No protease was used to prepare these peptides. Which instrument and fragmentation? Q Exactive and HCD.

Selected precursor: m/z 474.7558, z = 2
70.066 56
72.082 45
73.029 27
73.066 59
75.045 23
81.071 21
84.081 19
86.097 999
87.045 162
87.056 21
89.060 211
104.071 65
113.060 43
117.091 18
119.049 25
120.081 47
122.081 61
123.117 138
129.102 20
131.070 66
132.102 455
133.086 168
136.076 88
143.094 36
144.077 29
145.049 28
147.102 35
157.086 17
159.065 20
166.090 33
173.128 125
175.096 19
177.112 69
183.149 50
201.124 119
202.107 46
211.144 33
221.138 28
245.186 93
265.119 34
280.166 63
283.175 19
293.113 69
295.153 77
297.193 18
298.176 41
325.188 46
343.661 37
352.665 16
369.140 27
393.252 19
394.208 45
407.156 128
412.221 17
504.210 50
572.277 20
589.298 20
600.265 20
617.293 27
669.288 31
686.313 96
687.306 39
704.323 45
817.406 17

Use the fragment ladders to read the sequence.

Converting the precursor at m/z 474.7558 (2+) to neutral mass gives 947.497 Da.

Stepping through the b ions from the N-terminus, beginning from a proton (1.007):
b2 293.113: +292.106 = maybe E + Y; order not shown
b3 407.156: +114.043 = N
b4 504.210: +97.054 = P
b5 617.293: +113.083 = L/I
b6 704.323: +87.030 = S
b7 817.406: +113.083 = L/I
Difference between MH+ less water and the last b ion: 113.09 = L/I

What the steps support is [292.106 Da]NPLSLL; they leave the rest open. I and L are not distinguished.

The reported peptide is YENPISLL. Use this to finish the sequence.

The gap of 292.106 is YE, calculated 292.106.
Whole peptide: calculated 947.496 Da, measured 947.497.

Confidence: 0.99
What each peak is: {"70.066": "Imm-P", "86.097": "Imm-L/I", "87.056": "Imm-N", "132.102": "y1", "136.076": "Imm-Y", "173.128": "int IS-CO", "183.149": "int PI-CO", "201.124": "int IS", "211.144": "int PI", "245.186": "y2", "265.119": "a2", "280.166": "int PIS-H2O", "293.113": "b2", "298.176": "int PIS", "325.188": "int NPI", "407.156": "b3", "412.221": "int NPIS", "504.210": "b4", "589.298": "a5", "600.265": "b5-NH3", "617.293": "b5", "686.313": "b6-H2O", "704.323": "b6", "817.406": "b7"}